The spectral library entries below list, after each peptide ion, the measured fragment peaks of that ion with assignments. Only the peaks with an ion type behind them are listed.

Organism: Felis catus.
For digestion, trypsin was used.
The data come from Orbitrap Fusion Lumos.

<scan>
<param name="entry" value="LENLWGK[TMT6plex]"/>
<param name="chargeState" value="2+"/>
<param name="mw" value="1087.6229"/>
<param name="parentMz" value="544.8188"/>
<mass>159.091 200.139 215.139 226.081 228.135 230.170 243.134 244.092 357.177 376.276 433.297 442.265 470.264 536.306 619.376 732.459 846.502</mass>
<h>59 148 174 36 59 259 248 69 383 211 804 65 28 40 1000 121 140</h>
<ion>"immonium W" "internal NL-CO" "a2+" "internal EN-H2O" "internal NL" "tag ion" "b2+" "internal EN" "b3+" "y1+" "y2+" "a4+" "b4+" "precursor-NH3++" "y3+" "y4+" "y5+"</ion>
</scan>
Conf.: probable, 95%

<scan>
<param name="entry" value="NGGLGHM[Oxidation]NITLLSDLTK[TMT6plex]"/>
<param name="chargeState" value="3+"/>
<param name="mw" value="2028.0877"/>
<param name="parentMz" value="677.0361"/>
<mass>110.071 230.170 376.276 477.324 497.233 506.238 562.786 590.408 705.433 774.452 792.467 905.554 910.422 993.460 1011.468 1124.547</mass>
<h>235 631 863 1000 378 108 91 336 278 110 615 134 178 282 158 216</h>
<ion>"immonium H" "tag ion" "y1+" "y2+" "b10-H2O++" "b10++" "b11++" "y3+" "y4+" "y5-H2O+" "y5+" "y6+" "b9+" "b10-H2O+" "b10+" "b11+"</ion>
</scan>
Conf.: confident, 99%